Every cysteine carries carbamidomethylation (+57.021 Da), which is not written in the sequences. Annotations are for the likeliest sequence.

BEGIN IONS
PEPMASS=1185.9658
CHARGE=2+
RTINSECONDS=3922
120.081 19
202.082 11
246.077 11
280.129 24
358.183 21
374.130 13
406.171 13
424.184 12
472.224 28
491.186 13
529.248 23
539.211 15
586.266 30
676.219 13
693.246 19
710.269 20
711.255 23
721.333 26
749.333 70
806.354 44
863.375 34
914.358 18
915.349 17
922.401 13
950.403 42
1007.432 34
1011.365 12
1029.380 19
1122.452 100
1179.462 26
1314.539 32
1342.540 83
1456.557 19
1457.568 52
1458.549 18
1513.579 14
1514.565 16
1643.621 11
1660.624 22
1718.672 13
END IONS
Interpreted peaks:
y2 +NF: 280.129
y4 +GS: 424.184
y5 +D: 539.211
y7 +GN: 710.269
y9 +GF: 914.358
y10 +N(+0.98): 1029.380
b3 +GGS: 202.082
b4 +R: 358.183
b6 +GG: 472.224
b7 +G: 529.248
b8 +G: 586.266
b9 +Y: 749.333
b10 +G: 806.354
b11 +G: 863.375
b12 +S: 950.403
b13 +G: 1007.432
b14 +D: 1122.452
b15 +G: 1179.462
b16 +Y: 1342.540
b17 +N(+0.98): 1457.568
b18 +G: 1514.565
b20 +FG: 1718.672
y4-H2O: 406.171
y7-NH3: 693.246
y10-H2O: 1011.365
b19-H2O: 1643.621
a9: 721.333
a16: 1314.539
int(NDGS): 374.130
F immonium: 120.081
Ranking: {"GGSRGGGGYGGSGDGYN(+0.98)GFGNDGSNF": "probable, 95%"}
Molecular formula: C97H131N31O40
Theoretical neutral mass: 2369.9170 Da
Explained intensity: 84%
Backbone bonds with an ion: 20 of 25
Residues the ladder does not order: G1-S3, G23-S24, N25-F26

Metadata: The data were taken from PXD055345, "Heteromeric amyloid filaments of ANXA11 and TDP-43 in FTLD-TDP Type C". This one is from Homo sapiens. Sample details: material: prefrontal cortex, sarkosyl-insoluble filament extract; clinical group: FTLD-TDP type C; extract: sarkosyl-insoluble, chymotrypsin digest; fraction: 2. The protease used was chymotrypsin. Instrument and fragmentation method: Q Exactive Plus, HCD.